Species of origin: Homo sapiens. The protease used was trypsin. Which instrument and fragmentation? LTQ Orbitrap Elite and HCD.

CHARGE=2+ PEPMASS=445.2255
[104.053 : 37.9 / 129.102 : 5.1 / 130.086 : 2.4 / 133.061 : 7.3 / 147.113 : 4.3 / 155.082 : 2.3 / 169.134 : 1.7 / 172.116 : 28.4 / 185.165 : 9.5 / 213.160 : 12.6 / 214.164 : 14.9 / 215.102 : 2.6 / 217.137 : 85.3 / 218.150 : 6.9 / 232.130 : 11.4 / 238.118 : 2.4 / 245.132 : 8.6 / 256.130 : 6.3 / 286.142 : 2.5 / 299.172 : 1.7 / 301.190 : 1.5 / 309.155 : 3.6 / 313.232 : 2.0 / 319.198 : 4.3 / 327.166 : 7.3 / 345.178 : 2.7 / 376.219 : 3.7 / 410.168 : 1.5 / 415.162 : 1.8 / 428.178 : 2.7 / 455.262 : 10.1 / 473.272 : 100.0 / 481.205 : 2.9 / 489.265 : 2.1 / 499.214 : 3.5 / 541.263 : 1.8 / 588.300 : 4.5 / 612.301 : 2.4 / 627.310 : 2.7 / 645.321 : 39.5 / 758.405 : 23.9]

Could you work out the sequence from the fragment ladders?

At charge 2+, a precursor m/z of 445.2255 gives a neutral mass of 888.436 Da.

For the y series, read from the C-terminus and start from water plus a proton (19.018):
y1 147.113: +128.095 = K
y2 218.150: +71.037 = A
y3 319.198: +101.048 = T
y4 376.219: +57.021 = G
y5 473.272: +97.053 = P
y6 588.300: +115.028 = D
y7 645.321: +57.021 = G
y8 758.405: +113.084 = L/I
From the final y ion to the whole peptide (MH+): 131.04 = M

The spectrum matches MLGDPGTAK, whose calculated mass is 888.438 Da. The mass differences alone cannot distinguish L from I.

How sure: near certain
Ions assigned:
ion	m/z
y1	147.113
y2	218.150
y3	319.198
y4	376.219
y5	473.272
y6	588.300
y7	645.321
y8	758.405
b2	245.132
y1-18	129.102
y1-17	130.086
y3-18	301.190
y5-18	455.262
y6-17^2	286.142
y7-18	627.310
a2	217.137
int. PG	155.082
int. PGT-18	238.118
int. PGT	256.130
int. PGTA	327.166
imm M	104.053